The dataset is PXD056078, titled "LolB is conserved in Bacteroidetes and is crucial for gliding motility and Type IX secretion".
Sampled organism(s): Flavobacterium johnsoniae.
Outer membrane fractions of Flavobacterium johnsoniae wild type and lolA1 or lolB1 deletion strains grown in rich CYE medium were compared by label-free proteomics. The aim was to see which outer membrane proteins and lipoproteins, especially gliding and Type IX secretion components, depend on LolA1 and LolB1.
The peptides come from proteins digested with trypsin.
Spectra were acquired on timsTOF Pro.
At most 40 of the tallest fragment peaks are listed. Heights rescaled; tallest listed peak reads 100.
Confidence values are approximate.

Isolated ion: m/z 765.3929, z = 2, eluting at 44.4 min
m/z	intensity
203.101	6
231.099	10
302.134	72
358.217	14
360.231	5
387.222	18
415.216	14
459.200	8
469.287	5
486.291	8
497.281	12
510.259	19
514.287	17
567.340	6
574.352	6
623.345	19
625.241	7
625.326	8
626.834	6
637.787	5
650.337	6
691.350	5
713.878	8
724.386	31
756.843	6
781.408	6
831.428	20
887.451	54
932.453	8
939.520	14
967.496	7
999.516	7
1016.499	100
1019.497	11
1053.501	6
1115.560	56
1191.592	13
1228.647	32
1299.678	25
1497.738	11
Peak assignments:
1016.499 → y8
302.134 → b3
1115.560 → y9
887.451 → y7
1228.647 → y10
724.386 → y6
1299.678 → y11
510.259 → y4
623.345 → y5
387.222 → a4
514.287 → b5
415.216 → b4
231.099 → b2
486.291 → a5
625.326 → b6-18
650.337 → y11^2
203.101 → a2
Best match: TEALVEYTLFSEK
Probability: 99%
Modifications: none | Theoretical neutral mass: 1528.7661 Da | Precursor mass error: +3.4 ppm | Explained intensity: 72% | Cleavages seen: 8 of 12 | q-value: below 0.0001 | Neutral mass: 1528.771 Da | Order not fixed by the main ion series: T1-E2, F10-K13